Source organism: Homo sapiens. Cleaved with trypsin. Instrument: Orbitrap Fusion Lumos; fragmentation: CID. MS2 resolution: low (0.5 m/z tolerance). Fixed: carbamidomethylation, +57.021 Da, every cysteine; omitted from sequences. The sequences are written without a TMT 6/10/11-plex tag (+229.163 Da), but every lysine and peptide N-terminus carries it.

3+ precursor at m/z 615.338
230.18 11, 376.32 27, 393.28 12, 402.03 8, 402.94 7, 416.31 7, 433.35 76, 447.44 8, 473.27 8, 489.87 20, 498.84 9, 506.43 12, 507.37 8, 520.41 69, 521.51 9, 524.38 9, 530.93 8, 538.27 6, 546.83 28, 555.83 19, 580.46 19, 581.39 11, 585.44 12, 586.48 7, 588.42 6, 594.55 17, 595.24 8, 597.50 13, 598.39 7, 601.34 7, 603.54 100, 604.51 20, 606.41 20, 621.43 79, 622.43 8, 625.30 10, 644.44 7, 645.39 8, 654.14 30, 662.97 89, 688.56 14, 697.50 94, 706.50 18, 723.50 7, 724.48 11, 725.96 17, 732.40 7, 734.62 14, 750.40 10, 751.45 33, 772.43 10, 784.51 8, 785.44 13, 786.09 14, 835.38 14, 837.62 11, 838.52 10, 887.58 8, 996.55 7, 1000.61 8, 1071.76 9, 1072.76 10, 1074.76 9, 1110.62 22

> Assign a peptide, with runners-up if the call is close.
NM(ox)LFSGTNITSGK, very strong, 99%

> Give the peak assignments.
{"376.32": "y1", "433.35": "y2", "520.41": "y3", "621.43": "y4", "734.62": "y5", "751.45": "b4", "996.55": "b7", "498.84": "b7(2+)", "1110.62": "b8", "555.83": "b8(2+)", "662.97": "b10(2+)", "706.50": "b11(2+)", "538.27": "y9-H2O(2+)", "473.27": "b2-H2O", "489.87": "b7-H2O(2+)", "603.54": "b9-H2O(2+)", "654.14": "b10-H2O(2+)", "697.50": "b11-H2O(2+)", "725.96": "b12-H2O(2+)", "723.50": "a4", "521.51": "y3+i", "622.43": "y4+i"}

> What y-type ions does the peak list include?
y1, y2, y3, y4 and y5.

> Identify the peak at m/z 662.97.
Identity of m/z 662.97: b10(2+) - the first 10 residues (NMLFSGTNIT), charge 2+.

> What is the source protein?
Sarcoplasmic/endoplasmic reticulum calcium ATPase 3 (ATP2A3, Q93084), residues 206 to 218.